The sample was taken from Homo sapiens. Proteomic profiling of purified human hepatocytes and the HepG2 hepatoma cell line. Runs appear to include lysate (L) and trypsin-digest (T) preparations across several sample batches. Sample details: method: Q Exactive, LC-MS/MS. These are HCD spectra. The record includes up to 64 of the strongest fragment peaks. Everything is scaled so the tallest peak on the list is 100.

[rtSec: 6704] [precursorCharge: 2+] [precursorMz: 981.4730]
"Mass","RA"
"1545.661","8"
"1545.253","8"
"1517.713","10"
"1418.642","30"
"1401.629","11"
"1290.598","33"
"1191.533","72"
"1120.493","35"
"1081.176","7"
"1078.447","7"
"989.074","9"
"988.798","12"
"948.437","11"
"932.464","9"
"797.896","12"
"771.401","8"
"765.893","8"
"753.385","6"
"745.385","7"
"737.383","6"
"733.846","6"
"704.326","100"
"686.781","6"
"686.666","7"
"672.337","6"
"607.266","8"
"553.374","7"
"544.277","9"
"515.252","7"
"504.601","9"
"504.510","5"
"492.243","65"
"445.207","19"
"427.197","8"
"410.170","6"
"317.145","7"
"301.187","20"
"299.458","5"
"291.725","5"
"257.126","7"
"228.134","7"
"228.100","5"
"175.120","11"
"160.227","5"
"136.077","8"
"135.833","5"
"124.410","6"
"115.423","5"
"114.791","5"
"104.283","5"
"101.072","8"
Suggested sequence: STGAQVQVAGDMLPN(+0.98)STER
Probability: 99%
Mods: deamidation on N15
Formula: C79H132N24O32S
Error: +7.9 ppm
Matched intensity: 69%
Backbone bonds with an ion: 11 of 18
Neutral mass: 1960.931 Da
Fragment assignments:
mz,ion
175.120,y1
492.243,y4
607.266,y5
704.326,y6
948.437,y8
1120.493,y10
1191.533,y11
1290.598,y12
1418.642,y13
1517.713,y14
317.145,b4
445.207,b5
544.277,b6
672.337,b7
771.401,b8
1401.629,y13-NH3
228.100,b3-H2O
427.197,b5-H2O
753.385,b8-H2O
228.134,internal QV
257.126,internal GAQ
101.072,imm. Q